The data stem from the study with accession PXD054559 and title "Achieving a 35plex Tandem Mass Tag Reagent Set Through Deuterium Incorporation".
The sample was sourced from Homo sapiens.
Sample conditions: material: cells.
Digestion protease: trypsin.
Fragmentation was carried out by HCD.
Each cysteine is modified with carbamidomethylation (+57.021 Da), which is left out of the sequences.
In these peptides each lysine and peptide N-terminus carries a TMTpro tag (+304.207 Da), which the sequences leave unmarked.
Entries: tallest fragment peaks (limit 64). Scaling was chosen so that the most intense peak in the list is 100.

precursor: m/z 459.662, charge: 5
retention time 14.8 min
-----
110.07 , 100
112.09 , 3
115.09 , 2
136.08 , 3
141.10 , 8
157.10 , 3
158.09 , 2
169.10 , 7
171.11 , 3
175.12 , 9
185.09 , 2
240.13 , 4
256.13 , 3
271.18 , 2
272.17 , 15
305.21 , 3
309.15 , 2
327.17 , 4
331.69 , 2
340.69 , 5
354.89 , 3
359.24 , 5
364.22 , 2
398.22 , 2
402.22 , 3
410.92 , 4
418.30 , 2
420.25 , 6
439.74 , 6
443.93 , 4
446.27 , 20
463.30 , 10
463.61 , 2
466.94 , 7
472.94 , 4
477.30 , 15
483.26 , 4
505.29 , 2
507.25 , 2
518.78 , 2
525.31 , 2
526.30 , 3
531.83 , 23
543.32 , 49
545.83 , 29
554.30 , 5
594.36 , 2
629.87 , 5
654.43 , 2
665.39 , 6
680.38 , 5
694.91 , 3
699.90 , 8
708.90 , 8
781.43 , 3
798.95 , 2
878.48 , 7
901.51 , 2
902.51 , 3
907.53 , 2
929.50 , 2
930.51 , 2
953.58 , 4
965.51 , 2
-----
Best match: PIRPGQHPAASPTHPSAIR (confident)
Mods: only the fixed ones
Share of listed intensity explained: 83%
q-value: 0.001
Protein: Kinesin-1 heavy chain (KIF5B, P33176)
Residues: 923-941
Observed mass: 2293.274 Da
Order taken from the database: P1-Q6, A17-I18
Explained peaks: {"110.07": "imm. H", "112.09": "imm. R-NH3", "141.10": "PA-CO internal", "157.10": "SP-CO internal", "158.09": "y1-NH3", "169.10": "PA internal", "175.12": "y1", "185.09": "SP internal", "240.13": "PAA internal", "256.13": "ASP internal", "271.18": "y2-NH3", "272.17": "y5^2", "305.21": "cleaved tag", "327.17": "PAAS internal", "331.69": "y6-H2O^2", "340.69": "y6^2", "359.24": "y3", "364.22": "b7^3", "402.22": "y12^3", "420.25": "b9^3", "439.74": "y8^2", "443.93": "b10^3", "446.27": "y4", "472.94": "b11^3", "477.30": "b6^2", "483.26": "y9^2", "505.29": "b12^3", "518.78": "y10^2", "525.31": "y5-H2O", "526.30": "y5-NH3", "543.32": "y5", "545.83": "b7^2", "554.30": "y11^2", "594.36": "b8^2", "629.87": "b9^2", "654.43": "b3-NH3", "665.39": "b10^2", "680.38": "y6", "699.90": "b11-H2O^2", "708.90": "b11^2", "781.43": "y7", "798.95": "b13-H2O^2", "878.48": "y8", "953.58": "b6", "965.51": "y9"}